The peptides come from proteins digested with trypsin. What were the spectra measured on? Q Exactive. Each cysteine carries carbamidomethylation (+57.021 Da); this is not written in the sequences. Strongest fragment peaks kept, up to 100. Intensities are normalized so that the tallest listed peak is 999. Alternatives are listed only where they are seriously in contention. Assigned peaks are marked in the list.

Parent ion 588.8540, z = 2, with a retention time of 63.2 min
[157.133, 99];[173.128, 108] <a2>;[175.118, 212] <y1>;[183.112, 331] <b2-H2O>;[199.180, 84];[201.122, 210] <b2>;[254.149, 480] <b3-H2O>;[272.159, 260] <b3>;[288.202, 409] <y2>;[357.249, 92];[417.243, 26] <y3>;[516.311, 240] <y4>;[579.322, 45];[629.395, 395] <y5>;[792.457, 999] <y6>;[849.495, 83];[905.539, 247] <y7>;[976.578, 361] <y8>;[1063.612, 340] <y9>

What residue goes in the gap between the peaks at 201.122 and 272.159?
With a residue mass of 71.037, alanine (A) matches the gap of 71.037.

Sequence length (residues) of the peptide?
10 residues long.

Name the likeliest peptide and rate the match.
ISAIYLVELR (99%)

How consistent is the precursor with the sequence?
The theoretical value, m/z 588.8530, yields a relative error of +1.7 ppm.

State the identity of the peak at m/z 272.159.
The peak at m/z 272.159 is b3: the first 3 residues (ISA), charge 1+.